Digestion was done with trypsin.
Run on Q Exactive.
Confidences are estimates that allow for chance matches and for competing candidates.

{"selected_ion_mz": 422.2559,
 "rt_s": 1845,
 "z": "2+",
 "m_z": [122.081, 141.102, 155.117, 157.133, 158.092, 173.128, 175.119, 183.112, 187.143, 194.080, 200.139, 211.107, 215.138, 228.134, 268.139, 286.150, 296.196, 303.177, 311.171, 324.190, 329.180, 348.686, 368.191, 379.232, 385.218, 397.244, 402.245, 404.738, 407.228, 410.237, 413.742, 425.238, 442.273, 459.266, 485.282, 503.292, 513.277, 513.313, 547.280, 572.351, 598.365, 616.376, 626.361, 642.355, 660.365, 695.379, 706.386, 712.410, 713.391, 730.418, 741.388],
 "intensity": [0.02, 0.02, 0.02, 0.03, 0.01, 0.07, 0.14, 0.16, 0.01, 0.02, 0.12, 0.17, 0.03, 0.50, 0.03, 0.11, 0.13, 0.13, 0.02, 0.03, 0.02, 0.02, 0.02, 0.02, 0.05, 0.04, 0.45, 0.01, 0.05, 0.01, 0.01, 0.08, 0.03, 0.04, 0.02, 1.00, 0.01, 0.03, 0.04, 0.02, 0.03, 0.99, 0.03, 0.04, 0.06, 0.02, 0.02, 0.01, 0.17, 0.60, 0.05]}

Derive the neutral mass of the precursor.
Neutral mass = 2 × (m/z − 1.00728) = 842.497 Da.

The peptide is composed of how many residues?
Peptide length = 7 residues.

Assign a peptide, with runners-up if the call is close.
1. LNITVQR, 99%

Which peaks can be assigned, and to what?
158.092 y1-NH3
175.119 y1
187.143 int. IT-CO
200.139 a2
211.107 b2-NH3
215.138 int. IT
228.134 b2
286.150 y2-NH3
303.177 y2
311.171 int. NIT-H2O
324.190 b3-NH3
329.180 int. NIT
385.218 y3-NH3
402.245 y3
413.742 parent-NH3^2
425.238 b4-NH3
485.282 y4-H2O
503.292 y4
598.365 y5-H2O
616.376 y5
712.410 y6-H2O
713.391 y6-NH3
730.418 y6